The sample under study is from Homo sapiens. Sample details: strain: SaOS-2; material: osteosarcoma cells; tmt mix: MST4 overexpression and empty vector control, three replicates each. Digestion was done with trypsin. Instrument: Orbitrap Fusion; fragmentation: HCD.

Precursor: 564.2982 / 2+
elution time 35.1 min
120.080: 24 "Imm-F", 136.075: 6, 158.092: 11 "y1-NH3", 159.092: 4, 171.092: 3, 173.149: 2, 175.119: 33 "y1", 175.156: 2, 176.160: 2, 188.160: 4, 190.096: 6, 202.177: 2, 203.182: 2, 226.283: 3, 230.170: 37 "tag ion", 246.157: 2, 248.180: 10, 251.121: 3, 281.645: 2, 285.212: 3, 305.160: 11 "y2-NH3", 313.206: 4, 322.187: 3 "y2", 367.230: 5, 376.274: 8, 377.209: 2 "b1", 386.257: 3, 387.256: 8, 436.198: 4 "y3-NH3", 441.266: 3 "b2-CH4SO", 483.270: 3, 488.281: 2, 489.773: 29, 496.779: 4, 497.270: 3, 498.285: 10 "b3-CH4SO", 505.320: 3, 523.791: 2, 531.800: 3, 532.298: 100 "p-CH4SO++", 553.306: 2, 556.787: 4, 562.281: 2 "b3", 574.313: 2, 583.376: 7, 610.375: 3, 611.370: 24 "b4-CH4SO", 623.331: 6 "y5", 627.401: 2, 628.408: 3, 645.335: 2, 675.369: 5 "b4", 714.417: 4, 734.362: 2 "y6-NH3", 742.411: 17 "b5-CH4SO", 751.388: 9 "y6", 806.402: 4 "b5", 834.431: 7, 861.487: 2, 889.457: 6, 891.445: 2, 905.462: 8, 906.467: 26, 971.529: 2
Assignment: [+229.1629]-M[+15.9949]QGLMFR (99%)
Chemical formula: C46[13C]4H83N12[15N]O12S2; Calculated mass: 1126.5830 Da; Precursor mass error: -1.0 ppm; Share of listed intensity explained: 58%; Organism: Homo sapiens; Measured neutral mass: 1126.582 Da; Order not fixed by the main ion series: none